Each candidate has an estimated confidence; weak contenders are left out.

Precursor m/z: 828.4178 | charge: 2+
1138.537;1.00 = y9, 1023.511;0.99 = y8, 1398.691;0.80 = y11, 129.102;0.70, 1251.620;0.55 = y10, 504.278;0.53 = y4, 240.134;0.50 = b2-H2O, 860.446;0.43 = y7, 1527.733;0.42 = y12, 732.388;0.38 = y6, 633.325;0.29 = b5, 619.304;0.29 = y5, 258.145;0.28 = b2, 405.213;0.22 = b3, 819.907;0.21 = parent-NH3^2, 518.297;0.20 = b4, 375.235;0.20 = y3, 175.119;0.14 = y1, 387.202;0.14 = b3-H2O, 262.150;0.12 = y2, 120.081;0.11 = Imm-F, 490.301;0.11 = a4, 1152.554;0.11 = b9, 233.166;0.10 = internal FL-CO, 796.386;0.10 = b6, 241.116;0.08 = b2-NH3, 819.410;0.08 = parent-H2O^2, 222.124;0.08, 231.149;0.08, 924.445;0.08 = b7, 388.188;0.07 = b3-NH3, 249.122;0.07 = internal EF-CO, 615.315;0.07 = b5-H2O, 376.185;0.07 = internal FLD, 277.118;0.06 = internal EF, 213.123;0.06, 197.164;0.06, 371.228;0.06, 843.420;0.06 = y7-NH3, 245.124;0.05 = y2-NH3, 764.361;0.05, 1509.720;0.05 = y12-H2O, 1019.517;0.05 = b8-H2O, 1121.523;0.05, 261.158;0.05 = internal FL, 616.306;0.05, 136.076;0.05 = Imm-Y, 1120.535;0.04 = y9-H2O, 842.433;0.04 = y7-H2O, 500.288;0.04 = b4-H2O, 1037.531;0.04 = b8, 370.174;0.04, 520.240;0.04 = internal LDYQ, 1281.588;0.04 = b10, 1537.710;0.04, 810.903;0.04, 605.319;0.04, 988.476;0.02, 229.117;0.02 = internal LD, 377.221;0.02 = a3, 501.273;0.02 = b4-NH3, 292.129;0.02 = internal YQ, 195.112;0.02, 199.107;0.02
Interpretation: KEFLDYQLDELSR (99%)
Monoisotopic mass: 1654.8203 Da
Precursor mass error: +0.5 ppm
Source protein: Probable helicase senataxin (SETX, Q7Z333)
Location: 2084-2096
Measured neutral mass: 1654.821 Da
Order not fixed by the main ion series: none

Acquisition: The sample comes from Homo sapiens. Digestion: trypsin. Note that fragmentation was by HCD.